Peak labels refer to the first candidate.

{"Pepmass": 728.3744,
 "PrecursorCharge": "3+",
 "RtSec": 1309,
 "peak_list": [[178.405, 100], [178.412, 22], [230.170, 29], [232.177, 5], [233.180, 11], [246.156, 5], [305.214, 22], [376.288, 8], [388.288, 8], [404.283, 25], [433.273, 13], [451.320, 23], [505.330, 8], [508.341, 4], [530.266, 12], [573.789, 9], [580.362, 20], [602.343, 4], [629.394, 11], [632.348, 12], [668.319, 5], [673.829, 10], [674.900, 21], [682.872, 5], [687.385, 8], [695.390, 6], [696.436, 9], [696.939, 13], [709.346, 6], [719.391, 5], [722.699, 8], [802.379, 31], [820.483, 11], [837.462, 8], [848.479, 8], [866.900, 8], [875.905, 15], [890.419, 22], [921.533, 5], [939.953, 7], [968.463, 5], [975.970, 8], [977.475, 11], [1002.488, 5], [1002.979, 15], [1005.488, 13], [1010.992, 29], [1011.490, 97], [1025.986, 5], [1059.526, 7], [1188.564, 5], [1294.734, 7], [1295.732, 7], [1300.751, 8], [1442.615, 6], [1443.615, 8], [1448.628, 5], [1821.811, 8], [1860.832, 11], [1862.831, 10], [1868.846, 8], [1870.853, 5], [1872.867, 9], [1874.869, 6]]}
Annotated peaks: 305.214 whole tag, 376.288 a(1), 404.283 b(1), 451.320 y(1), 505.330 b(2), 530.266 y(7)²⁺, 580.362 y(2), 668.319 y(9)²⁺, 695.390 y(3), 722.699 prec-NH3³⁺, 820.483 a(5), 837.462 y(5), 848.479 b(5), 890.419 y(13)²⁺, 1059.526 y(7), 1188.564 y(8)
Top candidate: (+304.21)-VTSQQFEAEAADEK(+304.21) and a sodium ion in place of a proton (+21.982 Da), position not fixed by the fragments (90%)
Protein: Tetratricopeptide repeat protein 33 (TTC33, Q6PID6)
Residues: 17-30
Species: Homo sapiens

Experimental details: Organism(s): Homo sapiens. The enzyme used for digestion was trypsin. MS instrument: Orbitrap Fusion Lumos | fragmentation: HCD.